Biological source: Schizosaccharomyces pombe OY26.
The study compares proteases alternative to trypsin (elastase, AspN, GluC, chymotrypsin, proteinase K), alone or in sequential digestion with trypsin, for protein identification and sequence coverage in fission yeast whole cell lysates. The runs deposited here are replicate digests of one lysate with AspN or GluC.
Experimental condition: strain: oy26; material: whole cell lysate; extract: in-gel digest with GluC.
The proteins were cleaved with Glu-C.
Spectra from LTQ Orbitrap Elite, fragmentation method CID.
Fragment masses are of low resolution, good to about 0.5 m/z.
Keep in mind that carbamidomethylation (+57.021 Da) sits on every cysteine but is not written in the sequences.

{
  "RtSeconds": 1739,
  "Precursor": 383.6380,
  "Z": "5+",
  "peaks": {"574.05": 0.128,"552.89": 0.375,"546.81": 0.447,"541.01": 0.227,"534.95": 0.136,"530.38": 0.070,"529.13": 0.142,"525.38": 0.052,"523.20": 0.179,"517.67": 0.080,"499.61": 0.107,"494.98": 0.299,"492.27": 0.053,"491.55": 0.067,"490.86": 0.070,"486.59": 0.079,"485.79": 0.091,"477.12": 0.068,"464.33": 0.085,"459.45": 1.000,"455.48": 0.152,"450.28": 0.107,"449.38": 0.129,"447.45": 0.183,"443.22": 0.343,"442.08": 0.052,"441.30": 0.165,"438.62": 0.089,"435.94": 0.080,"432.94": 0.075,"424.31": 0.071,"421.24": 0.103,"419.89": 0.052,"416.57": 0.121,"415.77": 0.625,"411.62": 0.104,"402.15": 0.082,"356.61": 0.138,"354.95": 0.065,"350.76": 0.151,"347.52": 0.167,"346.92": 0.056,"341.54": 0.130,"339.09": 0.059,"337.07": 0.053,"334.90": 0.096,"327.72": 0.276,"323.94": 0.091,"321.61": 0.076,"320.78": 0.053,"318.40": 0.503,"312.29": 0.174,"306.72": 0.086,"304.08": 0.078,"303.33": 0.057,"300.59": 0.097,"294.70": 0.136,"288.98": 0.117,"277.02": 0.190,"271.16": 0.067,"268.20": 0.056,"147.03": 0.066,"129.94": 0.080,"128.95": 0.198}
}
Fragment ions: 459.45: y9++ or y4, 415.77: y8++, 494.98: y10++, 441.30: b4 or y4-H2O, 574.05: y12++, 499.61: b10++, 424.31: b4-NH3, 530.38: y11++, 147.03: y1
Candidate: KKAIKAKSAASSARGQAIK
Confidence in the match: almost certain, 99%
Precursor mass error: +0.1 ppm | Explained intensity: 26% | Bonds covered: 6 of 18 | Specificity: one end was not made by the enzyme | Residues the ladder does not order: K1-K7, S12-I18